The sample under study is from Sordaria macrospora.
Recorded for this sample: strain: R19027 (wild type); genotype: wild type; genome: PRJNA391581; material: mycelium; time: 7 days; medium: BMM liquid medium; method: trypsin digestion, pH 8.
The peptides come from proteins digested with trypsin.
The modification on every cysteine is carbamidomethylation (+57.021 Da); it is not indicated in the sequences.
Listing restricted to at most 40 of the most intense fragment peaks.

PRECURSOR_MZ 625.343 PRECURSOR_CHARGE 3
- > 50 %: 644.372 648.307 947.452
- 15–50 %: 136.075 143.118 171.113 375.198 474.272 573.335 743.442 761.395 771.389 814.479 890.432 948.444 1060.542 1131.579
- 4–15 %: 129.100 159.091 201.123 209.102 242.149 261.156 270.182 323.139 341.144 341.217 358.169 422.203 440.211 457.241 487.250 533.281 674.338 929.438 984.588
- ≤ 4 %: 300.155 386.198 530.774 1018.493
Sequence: AHGGPIDIEGIAVAVVNNK (prob. 99%)
Mods: none | Theoretical neutral mass: 1873.0058 Da | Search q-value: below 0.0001 | Order taken from the database: A1-H2, G3-I6, N18-K19
Matched peaks:
143.118 → int GI-CO
171.113 → int GI
209.102 → b2
242.149 → int GIA
261.156 → y2
270.182 → int VAV
300.155 → int IEG
341.217 → int GIAV
358.169 → y3-NH3
375.198 → y3
457.241 → y4-NH3
474.272 → y4
530.774 → b11^2+
533.281 → b6
573.335 → y5
644.372 → y6
648.307 → b7
743.442 → y7
761.395 → b8
814.479 → y8
890.432 → b9
947.452 → b10
984.588 → y10
1060.542 → b11
1131.579 → b12